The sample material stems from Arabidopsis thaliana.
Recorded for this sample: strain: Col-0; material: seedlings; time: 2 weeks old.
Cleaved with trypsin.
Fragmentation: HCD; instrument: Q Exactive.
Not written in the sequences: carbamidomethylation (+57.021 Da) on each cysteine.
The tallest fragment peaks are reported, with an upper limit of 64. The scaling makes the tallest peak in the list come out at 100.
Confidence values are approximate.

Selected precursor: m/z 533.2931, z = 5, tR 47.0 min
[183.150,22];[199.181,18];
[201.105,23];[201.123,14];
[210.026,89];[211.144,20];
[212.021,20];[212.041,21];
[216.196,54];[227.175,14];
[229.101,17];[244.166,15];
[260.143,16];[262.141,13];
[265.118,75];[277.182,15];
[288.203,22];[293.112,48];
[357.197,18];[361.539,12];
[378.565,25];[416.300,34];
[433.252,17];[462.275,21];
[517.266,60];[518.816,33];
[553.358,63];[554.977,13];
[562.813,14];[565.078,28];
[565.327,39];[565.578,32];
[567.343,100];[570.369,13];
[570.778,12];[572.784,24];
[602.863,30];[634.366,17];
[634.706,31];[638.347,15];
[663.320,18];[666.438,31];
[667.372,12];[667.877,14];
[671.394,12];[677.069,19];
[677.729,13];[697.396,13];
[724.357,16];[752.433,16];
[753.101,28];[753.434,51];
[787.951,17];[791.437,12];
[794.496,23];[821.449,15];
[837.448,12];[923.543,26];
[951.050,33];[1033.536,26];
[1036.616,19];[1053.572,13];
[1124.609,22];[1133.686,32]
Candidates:
1. (+42.01)-AYEPMKPTKAGLEAPLEQIHKIR, 98%
Modified residues: acetylation on the N-terminus
Elemental formula: C120H196N32O34S
Theoretical neutral mass: 2661.4312 Da
Precursor error: -0.8 ppm
Bonds covered: 14 of 22
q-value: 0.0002
Protein's organism: Arabidopsis thaliana
Measured neutral mass: 2661.429 Da
Order not fixed by the main ion series: A1-E3, P4-M5, P7-K9, G11-E13, I22-R23
Peak annotations: 288.203 (y2); 416.300 (y3); 553.358 (y4); 277.182 (y4^2); 666.438 (y5); 794.496 (y6); 923.543 (y7); 462.275 (y7^2); 1036.616 (y8); 518.816 (y8^2); 1133.686 (y9); 567.343 (y9^2); 378.565 (y9^3); 602.863 (y10^2); 752.433 (y13^2); 787.951 (y14^2); 951.050 (y17^2); 634.366 (y17^3); 677.069 (y18^3); 753.101 (y20^3); 357.197 (internal-PMK); 634.706 (y17^3+i); 753.434 (y20^3+i)